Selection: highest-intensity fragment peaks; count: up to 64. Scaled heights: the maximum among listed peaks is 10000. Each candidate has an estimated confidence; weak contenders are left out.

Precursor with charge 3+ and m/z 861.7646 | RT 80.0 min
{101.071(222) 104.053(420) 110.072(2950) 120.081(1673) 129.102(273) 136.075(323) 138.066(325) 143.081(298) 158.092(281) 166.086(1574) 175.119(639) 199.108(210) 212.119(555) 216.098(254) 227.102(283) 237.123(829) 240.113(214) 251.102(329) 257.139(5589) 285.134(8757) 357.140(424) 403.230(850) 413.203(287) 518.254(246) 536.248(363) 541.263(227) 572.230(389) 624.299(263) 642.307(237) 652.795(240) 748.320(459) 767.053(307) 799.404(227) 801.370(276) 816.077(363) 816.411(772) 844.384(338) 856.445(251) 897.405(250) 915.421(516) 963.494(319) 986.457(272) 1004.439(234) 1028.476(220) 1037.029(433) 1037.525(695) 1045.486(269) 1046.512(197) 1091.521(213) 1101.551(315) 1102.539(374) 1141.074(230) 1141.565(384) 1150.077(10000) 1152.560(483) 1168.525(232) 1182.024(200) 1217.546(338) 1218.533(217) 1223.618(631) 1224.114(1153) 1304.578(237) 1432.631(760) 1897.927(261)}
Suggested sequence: HFPEFSQILWIGGRNPGEDVER, probability 99%
Modified residues: none | Chemical formula: C117H171N33O34 | Monoisotopic mass: 2582.2666 Da | Precursor error: +2.1 ppm | Protein's organism: Homo sapiens | Measured neutral mass: 2582.272 Da | Residues whose order the peaks leave open: S6-I8, L9-R14, P16-E18, V20-E21
Identified fragments:
{101.071(222)[Q immonium] 104.053(420)[unknown] 110.072(2950)[H immonium] 120.081(1673)[F immonium] 129.102(273)[unknown] 136.075(323)[unknown] 138.066(325)[unknown] 143.081(298)[unknown] 158.092(281)[y1-NH3] 166.086(1574)[unknown] 175.119(639)[y1] 199.108(210)[internal PE-CO] 212.119(555)[unknown] 216.098(254)[internal SQ] 227.102(283)[internal PE] 237.123(829)[unknown] 240.113(214)[unknown] 251.102(329)[unknown] 257.139(5589)[a2] 285.134(8757)[b2] 357.140(424)[unknown] 403.230(850)[y3] 413.203(287)[unknown] 518.254(246)[y4] 536.248(363)[unknown] 541.263(227)[unknown] 572.230(389)[unknown] 624.299(263)[unknown] 642.307(237)[unknown] 652.795(240)[unknown] 748.320(459)[unknown] 767.053(307)[y20 3+] 799.404(227)[y14 2+] 801.370(276)[y7] 816.077(363)[y21 3+] 816.411(772)[y21 3+ 13C] 844.384(338)[unknown] 856.445(251)[unknown] 897.405(250)[y8-H2O] 915.421(516)[y8] 963.494(319)[y17 2+] 986.457(272)[unknown] 1004.439(234)[unknown] 1028.476(220)[unknown] 1037.029(433)[y18 2+] 1037.525(695)[y18 2+ 13C] 1045.486(269)[unknown] 1046.512(197)[unknown] 1091.521(213)[unknown] 1101.551(315)[y19 2+] 1102.539(374)[unknown] 1141.074(230)[y20-H2O 2+] 1141.565(384)[y20-NH3 2+] 1150.077(10000)[y20 2+] 1152.560(483)[unknown] 1168.525(232)[y11-NH3] 1182.024(200)[unknown] 1217.546(338)[unknown] 1218.533(217)[unknown] 1223.618(631)[y21 2+] 1224.114(1153)[y21 2+ 13C] 1304.578(237)[unknown] 1432.631(760)[unknown] 1897.927(261)[unknown]}

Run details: organism=Homo sapiens. Sample details: extract: whole proteome; method: triplex SILAC (light/medium/heavy), basic reversed-phase fractionation, Q Exactive; silac mix: light DMSO, medium lenalidomide 1 uM, heavy lenalidomide 10 uM; fraction: 02. The digest was prepared with trypsin. Tandem mass spectra were obtained by HCD.